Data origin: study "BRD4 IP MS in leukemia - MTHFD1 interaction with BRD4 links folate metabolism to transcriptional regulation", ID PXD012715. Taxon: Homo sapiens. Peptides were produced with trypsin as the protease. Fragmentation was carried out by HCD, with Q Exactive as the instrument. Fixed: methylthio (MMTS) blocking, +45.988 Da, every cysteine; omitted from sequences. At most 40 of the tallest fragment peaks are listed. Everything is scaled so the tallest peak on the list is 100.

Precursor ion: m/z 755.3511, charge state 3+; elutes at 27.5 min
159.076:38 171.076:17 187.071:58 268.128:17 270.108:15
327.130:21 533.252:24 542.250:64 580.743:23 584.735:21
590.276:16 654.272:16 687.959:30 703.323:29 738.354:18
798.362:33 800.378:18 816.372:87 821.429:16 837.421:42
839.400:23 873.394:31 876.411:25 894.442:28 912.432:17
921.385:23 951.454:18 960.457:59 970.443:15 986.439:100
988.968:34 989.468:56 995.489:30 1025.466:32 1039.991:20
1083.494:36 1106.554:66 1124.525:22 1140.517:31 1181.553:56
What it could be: {"GETGPAGRP[+15.9949]GEVGP[+15.9949]P[+15.9949]GP[+15.9949]P[+15.9949]GP[+15.9949]AGEK": "35%", "none of these": "65%"}
Peak labels: 159.076: a2, 171.076: internal-P[+15.9949]G, 187.071: b2, 270.108: b3-H2O, 327.130: b4-H2O, 542.250: y11^2+, 800.378: y8, 839.400: b9, 876.411: y18^2+, 951.454: y20-H2O^2+, 960.457: y20^2+, 970.443: y10, 986.439: b22-NH3^2+, 988.968: y21^2+, 989.468: y21^2+ M+1, 1025.466: b11, 1083.494: y11, 1124.525: b12, 1140.517: y12, 1181.553: b13